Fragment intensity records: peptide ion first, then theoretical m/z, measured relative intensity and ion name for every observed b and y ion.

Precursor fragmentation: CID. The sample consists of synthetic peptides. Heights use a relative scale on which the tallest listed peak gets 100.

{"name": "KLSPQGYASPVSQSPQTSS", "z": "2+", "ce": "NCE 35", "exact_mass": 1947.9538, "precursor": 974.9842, "mz_array": [294.13, 329.22, 422.19, 426.27, 515.27, 519.24, 554.33, 606.27, 608.32, 611.35, 672.35, 715.87, 734.33, 764.39, 774.41, 821.36, 828.42, 845.45, 878.95, 920.43, 922.46, 932.48, 1017.48, 1029.54, 1104.52, 1128.60, 1175.55, 1215.64, 1338.62, 1343.70, 1395.64, 1430.73, 1523.70, 1527.78, 1620.75, 1655.84, 1707.78], "intensity_array": [1, 5, 1, 1, 1, 50, 8, 36, 1, 6, 1, 1, 6, 2, 25, 42, 20, 65, 34, 2, 56, 100, 91, 2, 54, 76, 20, 21, 4, 56, 13, 93, 1, 2, 20, 2, 6], "assignment": ["y3+", "b3+", "y4+", "b4+", "b10++", "y5+", "b5+", "y6+", "b12++", "b6+", "b13++", "b14++", "y7+", "b15++", "b7+", "y8+", "b16++", "b8+", "b17++", "y9+", "b18++", "b9+", "y10+", "b10+", "y11+", "b11+", "y12+", "b12+", "y13+", "b13+", "y14+", "b14+", "y15+", "b15+", "y16+", "b16+", "y17+"]}

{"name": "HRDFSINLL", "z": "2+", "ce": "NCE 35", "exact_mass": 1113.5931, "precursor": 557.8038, "mz_array": [245.19, 294.17, 359.23, 378.69, 409.19, 435.71, 472.31, 492.26, 643.29, 706.41, 756.38, 821.44, 870.42, 977.54, 983.51], "intensity_array": [2, 1, 2, 2, 2, 56, 1, 100, 2, 1, 11, 1, 8, 1, 1], "assignment": ["y2+", "b2+", "y3+", "b6++", "b3+", "b7++", "y4+", "b8++", "b5+", "y6+", "b6+", "y7+", "b7+", "y8+", "b8+"]}

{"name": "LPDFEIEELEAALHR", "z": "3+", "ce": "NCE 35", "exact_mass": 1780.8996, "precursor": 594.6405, "mz_array": [175.12, 211.14, 213.13, 248.65, 284.17, 312.18, 326.17, 348.69, 405.24, 425.26, 469.76, 473.24, 496.30, 534.28, 567.34, 602.28, 655.34, 696.38, 715.37, 728.88, 786.39, 804.40, 809.46, 834.92, 844.41, 938.51, 973.45, 1067.55, 1086.54, 1180.63, 1215.58, 1286.62, 1309.67, 1357.65, 1470.74], "intensity_array": [2, 4, 2, 1, 3, 6, 2, 2, 3, 13, 3, 2, 15, 3, 20, 4, 13, 14, 4, 23, 90, 7, 2, 100, 5, 2, 14, 1, 3, 1, 3, 1, 1, 1, 1], "assignment": ["y1+", "b2+", "y3++", "y4++", "y5++", "y2+", "b3+", "y6++", "y7++", "y3+", "y8++", "b4+", "y4+", "y9++", "y5+", "b5+", "y11++", "y6+", "b6+", "y12++", "y13++", "b14++", "y7+", "y14++", "b7+", "y8+", "b8+", "y9+", "b9+", "y10+", "b10+", "b11+", "y11+", "b12+", "b13+"]}